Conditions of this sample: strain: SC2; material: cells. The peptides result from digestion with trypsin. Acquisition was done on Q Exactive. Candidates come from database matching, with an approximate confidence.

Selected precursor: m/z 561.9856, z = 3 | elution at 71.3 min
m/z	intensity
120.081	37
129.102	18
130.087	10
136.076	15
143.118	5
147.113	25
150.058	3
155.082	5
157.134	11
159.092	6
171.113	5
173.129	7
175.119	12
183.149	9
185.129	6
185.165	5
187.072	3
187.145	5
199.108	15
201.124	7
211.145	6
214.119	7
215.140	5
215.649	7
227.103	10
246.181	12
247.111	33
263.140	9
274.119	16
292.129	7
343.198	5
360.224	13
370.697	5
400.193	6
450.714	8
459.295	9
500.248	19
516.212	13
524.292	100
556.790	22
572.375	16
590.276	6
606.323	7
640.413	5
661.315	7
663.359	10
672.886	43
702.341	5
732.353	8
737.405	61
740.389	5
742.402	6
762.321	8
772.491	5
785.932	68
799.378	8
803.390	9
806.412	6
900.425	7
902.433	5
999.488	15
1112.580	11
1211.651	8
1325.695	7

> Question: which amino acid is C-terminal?
It is lysine (K).

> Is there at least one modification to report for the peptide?
No reportable modification.

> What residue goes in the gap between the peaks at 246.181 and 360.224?
The difference is 114.043, which corresponds to asparagine (N), residue mass 114.043.

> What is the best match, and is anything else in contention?
  IPEFRPGDTVIVNVK (confidence 99%)

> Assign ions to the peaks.
120.081 (imm(F)) | 129.102 (y1-18) | 130.087 (y1-17) | 147.113 (y1) | 155.082 (int PG) | 173.129 (int TV-28) | 183.149 (a2) | 199.108 (int PE-28) | 201.124 (int TV) | 211.145 (b2) | 214.119 (int VN) | 227.103 (int PE) | 246.181 (y2) | 343.198 (y3-17) | 360.224 (y3) | 459.295 (y4) | 524.292 (y14^3) | 556.790 (b10^2) | 572.375 (y5) | 672.886 (y12^2) | 737.405 (y13^2) | 772.491 (y7) | 785.932 (y14^2) | 1112.580 (b10)